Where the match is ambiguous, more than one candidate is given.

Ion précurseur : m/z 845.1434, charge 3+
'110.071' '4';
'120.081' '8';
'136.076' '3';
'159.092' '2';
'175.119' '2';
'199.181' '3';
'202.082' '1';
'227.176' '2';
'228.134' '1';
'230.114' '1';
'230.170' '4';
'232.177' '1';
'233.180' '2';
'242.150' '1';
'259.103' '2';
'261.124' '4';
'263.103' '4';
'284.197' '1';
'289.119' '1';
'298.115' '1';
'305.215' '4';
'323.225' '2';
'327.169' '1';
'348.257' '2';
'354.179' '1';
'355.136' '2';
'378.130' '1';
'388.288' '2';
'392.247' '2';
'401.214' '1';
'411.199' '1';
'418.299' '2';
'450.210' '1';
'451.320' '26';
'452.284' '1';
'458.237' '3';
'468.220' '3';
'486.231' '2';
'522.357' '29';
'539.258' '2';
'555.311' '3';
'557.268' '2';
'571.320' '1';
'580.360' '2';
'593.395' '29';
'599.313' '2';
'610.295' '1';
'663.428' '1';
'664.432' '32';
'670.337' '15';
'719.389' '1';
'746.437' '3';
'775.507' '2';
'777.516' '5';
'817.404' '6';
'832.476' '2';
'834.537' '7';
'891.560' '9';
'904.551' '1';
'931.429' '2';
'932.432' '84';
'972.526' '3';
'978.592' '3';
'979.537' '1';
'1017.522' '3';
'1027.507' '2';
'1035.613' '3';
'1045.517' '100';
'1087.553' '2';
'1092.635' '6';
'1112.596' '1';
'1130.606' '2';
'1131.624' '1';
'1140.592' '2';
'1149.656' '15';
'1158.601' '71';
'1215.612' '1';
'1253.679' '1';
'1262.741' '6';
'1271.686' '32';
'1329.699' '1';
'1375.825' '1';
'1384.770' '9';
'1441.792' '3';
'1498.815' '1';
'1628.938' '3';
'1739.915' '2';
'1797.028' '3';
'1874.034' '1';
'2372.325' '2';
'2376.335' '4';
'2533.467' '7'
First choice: (+304.21)-SYDFDLIIIGGGSGGLAAAK(+304.21)
Certainty: 99%
Competing matches: none close
Modified residues: a TMTpro tag on the N-terminus and a TMTpro tag on K20
Matched intensity: 84%
Bonds covered: 19 of 19
Protein's organism: Rattus norvegicus
Observed mass: 2532.408 Da
Order not fixed by the main ion series: none
Fragment annotation:
  120.08 Imm-F
  136.08 Imm-Y
  199.18 internal LI-28
  202.08 internal GGS
  227.18 internal LI
  228.13 internal IGG
  242.15 internal GLA
  259.10 internal GGGS
  263.10 internal DF
  284.20 internal IIG
  305.22 intact tag
  378.13 internal DFD
  392.25 b_1
  451.32 y_1
  522.36 y_2
  555.31 b_2
  593.40 y_3
  664.43 y_4
  670.34 b_3
  777.52 y_5
  817.40 b_4
  834.54 y_6
  891.56 y_7
  932.43 b_5
  978.59 y_8
  1017.52 a_6
  1027.51 b_6-18
  1035.61 y_9
  1045.52 b_6
  1092.64 y_10
  1130.61 a_7
  1140.59 b_7-18
  1149.66 y_11
  1158.60 b_7
  1253.68 b_8-18
  1262.74 y_12
  1271.69 b_8
  1375.83 y_13
  1384.77 b_9
  1441.79 b_10
  1498.82 b_11

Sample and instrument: Organism(s): Rattus norvegicus. Conditions of this sample: material: hippocampus; time: young adult (8 weeks old at start); tmt mix: ethanol gavage and water gavage rats; fraction: 9. For digestion, trypsin was used. The spectra were recorded on Q Exactive HF.